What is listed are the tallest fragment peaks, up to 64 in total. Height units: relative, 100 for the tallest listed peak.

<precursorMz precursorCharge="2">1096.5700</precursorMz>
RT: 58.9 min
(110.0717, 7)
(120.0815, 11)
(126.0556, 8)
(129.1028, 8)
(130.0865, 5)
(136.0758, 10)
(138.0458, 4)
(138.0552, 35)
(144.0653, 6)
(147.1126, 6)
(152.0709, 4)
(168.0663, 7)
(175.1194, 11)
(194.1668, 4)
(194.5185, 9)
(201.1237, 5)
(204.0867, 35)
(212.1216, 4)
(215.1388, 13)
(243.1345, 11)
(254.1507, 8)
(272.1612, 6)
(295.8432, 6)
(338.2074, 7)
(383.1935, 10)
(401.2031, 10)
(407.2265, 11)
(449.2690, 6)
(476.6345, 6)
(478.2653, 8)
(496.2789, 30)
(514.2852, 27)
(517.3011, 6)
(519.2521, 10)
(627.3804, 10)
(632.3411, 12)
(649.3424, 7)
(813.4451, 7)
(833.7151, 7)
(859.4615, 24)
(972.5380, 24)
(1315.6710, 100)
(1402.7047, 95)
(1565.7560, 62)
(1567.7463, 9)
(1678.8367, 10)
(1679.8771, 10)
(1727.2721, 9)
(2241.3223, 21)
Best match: EILSALYSPMDIQVLSQER [very high]
Modifications: none
Elemental formula: C96H158N24O32S
Theoretical neutral mass: 2191.1195 Da
Intensity explained: 63%
Bonds covered: 10 of 18
Species: Homo sapiens
Observed mass: 2191.125 Da
Ion assignments:
m/z 1315.67: y11
m/z 1402.70: y12
m/z 1565.76: y13
m/z 496.28: b5-H2O
m/z 514.29: b5
m/z 859.46: y7
m/z 972.54: y8
m/z 215.14: a2
m/z 632.34: y5
m/z 243.13: b2
m/z 175.12: y1
m/z 1678.84: y14
m/z 627.38: b6
m/z 519.25: y4
m/z 136.08: Y immonium
m/z 254.15: int LSA-H2O
m/z 338.21: b3-H2O
m/z 649.34: y11-H2O^2
m/z 272.16: int LSA
m/z 201.12: int LS

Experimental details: Derived from Homo sapiens. The proteins underwent trypsin digestion. The data were collected using HCD fragmentation.